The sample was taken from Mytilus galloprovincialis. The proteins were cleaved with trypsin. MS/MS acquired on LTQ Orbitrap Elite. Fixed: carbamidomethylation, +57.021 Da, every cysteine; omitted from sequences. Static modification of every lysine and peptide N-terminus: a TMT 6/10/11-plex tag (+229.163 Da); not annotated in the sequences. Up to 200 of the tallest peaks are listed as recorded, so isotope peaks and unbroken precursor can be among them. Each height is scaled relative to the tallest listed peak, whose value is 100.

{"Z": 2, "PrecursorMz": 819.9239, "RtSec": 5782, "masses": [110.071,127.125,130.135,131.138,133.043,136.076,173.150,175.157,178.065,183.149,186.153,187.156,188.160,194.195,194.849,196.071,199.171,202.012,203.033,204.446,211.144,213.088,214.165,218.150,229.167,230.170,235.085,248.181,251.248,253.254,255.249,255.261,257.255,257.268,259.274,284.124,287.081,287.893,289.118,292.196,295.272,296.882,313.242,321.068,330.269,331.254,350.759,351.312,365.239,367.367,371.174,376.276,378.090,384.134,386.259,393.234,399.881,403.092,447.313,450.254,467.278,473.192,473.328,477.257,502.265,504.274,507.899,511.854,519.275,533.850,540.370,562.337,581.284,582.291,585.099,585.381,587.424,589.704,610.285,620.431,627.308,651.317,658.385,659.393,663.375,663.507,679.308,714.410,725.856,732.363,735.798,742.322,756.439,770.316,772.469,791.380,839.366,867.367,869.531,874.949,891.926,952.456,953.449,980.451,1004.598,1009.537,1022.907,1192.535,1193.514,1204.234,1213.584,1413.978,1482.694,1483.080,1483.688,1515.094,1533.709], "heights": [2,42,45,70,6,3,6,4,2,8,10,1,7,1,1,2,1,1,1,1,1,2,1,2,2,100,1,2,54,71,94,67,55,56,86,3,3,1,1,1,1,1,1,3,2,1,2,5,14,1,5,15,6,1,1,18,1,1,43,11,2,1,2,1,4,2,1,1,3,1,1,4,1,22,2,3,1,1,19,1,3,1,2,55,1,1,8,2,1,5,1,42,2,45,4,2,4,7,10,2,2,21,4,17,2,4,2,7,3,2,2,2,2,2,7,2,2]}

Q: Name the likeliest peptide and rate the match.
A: YGCCPIPDAK 99%

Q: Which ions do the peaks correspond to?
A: tag reporter (127.13) | tag reporter (130.14) | tag reporter (131.14) | imm. C(cam) (133.04) | imm. Y (136.08) | intact tag (230.17) | int(PDA) (284.12) | a(1) (365.24) | int(CPI) (371.17) | y(1) (376.28) | int(GCC) (378.09) | b(1) (393.23) | y(2) (447.31) | b(2) (450.25) | y(3) (562.34) | a(3) (582.29) | b(3) (610.29) | y(4) (659.39) | a(4) (742.32) | b(4) (770.32) | y(5) (772.47) | b(5) (867.37) | y(6) (869.53) | a(6) (952.46) | b(6) (980.45) | b(8) (1192.54)

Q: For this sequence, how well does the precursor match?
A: The theoretical value, m/z 819.9228, yields a relative error of +1.3 ppm.

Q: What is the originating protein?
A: Granulins domain-containing protein (MGAL_10B073416, A0A8B6EV71), residues 231 to 240.

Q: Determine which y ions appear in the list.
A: y1, y2, y3, y4, y5 and y6.